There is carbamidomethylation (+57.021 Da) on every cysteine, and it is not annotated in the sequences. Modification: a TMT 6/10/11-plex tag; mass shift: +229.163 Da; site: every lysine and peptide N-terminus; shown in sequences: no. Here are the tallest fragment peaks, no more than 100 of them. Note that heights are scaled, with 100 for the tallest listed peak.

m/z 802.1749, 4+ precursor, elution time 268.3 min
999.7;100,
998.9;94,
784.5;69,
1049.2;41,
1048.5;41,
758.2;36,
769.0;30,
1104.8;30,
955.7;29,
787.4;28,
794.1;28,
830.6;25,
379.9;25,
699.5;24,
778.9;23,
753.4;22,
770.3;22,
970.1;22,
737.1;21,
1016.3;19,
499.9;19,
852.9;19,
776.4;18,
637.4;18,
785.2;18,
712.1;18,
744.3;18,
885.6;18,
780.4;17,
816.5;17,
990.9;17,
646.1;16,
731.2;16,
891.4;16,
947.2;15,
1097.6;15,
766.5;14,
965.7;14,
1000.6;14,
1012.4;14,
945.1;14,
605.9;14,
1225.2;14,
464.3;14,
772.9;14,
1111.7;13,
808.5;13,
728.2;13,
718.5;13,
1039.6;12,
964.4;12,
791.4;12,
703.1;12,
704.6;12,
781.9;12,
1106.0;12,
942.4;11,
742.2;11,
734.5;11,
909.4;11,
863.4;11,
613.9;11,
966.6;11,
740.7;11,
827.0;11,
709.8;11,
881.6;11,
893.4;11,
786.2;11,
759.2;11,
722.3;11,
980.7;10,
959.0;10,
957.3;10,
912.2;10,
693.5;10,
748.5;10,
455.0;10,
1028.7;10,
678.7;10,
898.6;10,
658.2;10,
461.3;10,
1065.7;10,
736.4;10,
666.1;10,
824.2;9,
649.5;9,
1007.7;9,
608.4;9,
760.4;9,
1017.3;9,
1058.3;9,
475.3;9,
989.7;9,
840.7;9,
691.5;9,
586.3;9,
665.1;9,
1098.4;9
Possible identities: {"SSYATCVLVSEEDTHAIIIEPEKR": 0.90}
Modifications: only the fixed ones | Calculated monoisotopic mass: 3204.6742 Da | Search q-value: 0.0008 | Protein: Fructose-1,6-bisphosphatase 1 (Fbp1, P19112) | Species: Rattus norvegicus | Observed mass: 3204.670 Da | Order not shown by the fragments: S1-V7, S10-E20, P21-R24
Explained peaks: 758.2 y(4); 759.2 y(4) 13C; 998.9 y(15)^2; 1048.5 y(16)^2; 1104.8 y(17)^2; 1111.7 b(8)

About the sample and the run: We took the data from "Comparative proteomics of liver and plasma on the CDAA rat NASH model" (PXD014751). The sample analysed here came from Rattus norvegicus. The sample: strain: Han Wistar (RjHan:WI); time: 12 weeks on diet; diet: CDAA and CSAA animals mixed in one TMT plex. Protease: trypsin. Recorded with CID fragmentation (instrument: Orbitrap Fusion Lumos). MS2 resolution: low (0.5 m/z tolerance).